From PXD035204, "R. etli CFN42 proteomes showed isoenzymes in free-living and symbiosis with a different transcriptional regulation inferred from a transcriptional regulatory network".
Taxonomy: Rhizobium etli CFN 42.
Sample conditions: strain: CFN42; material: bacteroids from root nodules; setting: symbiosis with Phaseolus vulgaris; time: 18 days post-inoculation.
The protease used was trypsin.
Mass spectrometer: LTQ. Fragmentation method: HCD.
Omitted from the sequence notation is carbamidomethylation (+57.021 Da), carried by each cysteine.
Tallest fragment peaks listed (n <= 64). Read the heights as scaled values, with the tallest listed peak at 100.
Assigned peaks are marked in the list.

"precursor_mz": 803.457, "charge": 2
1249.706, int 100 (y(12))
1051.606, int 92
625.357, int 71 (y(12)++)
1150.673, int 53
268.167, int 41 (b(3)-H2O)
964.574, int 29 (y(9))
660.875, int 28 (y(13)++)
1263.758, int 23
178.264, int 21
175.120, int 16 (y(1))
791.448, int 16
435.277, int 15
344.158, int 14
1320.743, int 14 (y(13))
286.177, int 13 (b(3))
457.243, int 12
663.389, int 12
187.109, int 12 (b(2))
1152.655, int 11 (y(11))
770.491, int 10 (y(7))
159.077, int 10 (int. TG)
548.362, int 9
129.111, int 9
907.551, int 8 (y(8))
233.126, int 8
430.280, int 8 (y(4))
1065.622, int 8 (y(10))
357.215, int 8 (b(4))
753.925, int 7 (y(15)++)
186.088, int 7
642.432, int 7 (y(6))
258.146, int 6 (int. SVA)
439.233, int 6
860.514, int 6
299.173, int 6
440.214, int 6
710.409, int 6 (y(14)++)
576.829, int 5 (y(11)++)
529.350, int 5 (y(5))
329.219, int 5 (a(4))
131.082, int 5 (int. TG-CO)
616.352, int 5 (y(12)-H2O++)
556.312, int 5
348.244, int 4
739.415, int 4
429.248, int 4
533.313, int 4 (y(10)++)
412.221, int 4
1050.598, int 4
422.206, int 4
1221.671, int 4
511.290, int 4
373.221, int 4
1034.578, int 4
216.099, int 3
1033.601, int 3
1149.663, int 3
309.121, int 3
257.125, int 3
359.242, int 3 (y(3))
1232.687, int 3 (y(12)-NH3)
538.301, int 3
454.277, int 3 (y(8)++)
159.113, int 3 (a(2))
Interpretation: VSVAPSTGHQLVAALR (0.99)
Modified residues: none | Molecular formula: C70H120N22O21 | Monoisotopic mass: 1604.8998 Da | Bonds covered: 14 of 15 | From protein: Glycolate oxidase subunit E protein (glcE, Q2KC16) | Measured neutral mass: 1604.899 Da